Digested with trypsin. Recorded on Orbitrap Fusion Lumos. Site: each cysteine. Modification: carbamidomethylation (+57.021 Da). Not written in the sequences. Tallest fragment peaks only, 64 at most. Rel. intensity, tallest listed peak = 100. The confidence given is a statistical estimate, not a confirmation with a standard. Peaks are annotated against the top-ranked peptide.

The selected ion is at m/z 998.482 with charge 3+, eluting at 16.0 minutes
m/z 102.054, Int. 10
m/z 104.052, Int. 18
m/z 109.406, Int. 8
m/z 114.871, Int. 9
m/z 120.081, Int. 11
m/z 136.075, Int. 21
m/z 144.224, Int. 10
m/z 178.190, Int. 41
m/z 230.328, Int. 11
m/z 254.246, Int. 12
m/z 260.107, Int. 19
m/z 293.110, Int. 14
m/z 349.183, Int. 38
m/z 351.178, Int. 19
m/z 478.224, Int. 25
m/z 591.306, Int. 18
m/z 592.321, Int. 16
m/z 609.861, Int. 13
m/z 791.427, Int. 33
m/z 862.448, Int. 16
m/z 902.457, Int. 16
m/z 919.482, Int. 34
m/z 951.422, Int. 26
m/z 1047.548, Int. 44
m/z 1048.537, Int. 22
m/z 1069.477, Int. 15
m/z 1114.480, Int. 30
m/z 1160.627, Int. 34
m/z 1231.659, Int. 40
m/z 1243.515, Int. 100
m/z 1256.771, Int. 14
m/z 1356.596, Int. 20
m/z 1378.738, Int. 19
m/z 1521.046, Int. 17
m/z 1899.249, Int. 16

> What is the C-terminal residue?
Residue: arginine (R).

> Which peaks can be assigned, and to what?
349.183 [y3 +SSR] | 478.224 [y4 +E] | 591.306 [y5 +L] | 791.427 [y7 +SL] | 919.482 [y8 +Q] | 1047.548 [y9 +Q] | 1160.627 [y10 +I] | 1231.659 [y11 +A] | 1378.738 [y12 +F] | 351.178 [b3 +NVH] | 592.321 [b5 +LQ] | 951.422 [b8 +DED] | 1114.480 [b9 +Y] | 1243.515 [b10 +E] | 1356.596 [b11 +I] | 902.457 [y8-NH3] | 260.107 [MQ internal] | 102.054 [imm E] | 104.052 [imm M] | 120.081 [imm F] | 136.075 [imm Y]

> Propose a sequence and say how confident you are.
NVHLQDEDYEIMQFAIQQSLLESSR
Assignment confidence: 99%